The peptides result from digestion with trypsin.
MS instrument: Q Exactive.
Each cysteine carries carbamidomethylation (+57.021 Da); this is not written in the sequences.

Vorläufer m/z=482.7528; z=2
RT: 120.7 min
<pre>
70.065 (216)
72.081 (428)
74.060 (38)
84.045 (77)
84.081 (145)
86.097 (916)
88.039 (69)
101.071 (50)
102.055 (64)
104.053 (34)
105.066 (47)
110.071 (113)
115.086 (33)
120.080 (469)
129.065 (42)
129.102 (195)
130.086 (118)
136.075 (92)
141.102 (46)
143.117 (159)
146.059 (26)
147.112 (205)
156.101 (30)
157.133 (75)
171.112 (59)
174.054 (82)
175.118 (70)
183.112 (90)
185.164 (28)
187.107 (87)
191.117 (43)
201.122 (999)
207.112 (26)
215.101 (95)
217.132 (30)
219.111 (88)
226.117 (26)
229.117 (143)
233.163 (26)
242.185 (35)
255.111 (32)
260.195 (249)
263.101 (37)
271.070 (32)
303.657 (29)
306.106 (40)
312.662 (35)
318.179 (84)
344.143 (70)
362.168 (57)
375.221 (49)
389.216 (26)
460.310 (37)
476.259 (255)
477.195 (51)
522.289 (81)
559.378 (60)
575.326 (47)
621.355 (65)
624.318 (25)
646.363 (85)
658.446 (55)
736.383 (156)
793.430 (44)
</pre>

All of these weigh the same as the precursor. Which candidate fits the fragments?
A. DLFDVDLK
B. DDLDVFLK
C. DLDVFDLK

C: DLDVFDLK.

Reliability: secure
Fragment assignments:
147.112 y1
260.195 y2
375.221 y3
522.289 y4
621.355 y5
736.383 y6
229.117 b2
344.143 b3
129.102 y1-H2O
130.086 y1-NH3
242.185 y2-H2O
88.039 a1
201.122 a2
187.107 internal-DV-CO
215.101 internal-DV
263.101 internal-FD
362.168 internal-DVF
477.195 internal-DVFD
72.081 Imm-V
84.081 Imm-K-NH3
86.097 Imm-L/I
120.080 Imm-F
Another precursor seems to contribute: GLFAVPFGR, charge 2, m/z 482.28; its peaks: b2 171.112, y1 175.118, b3 318.179, b4 389.216, y4 476.259, y5 575.326, y6 646.363, y7 793.430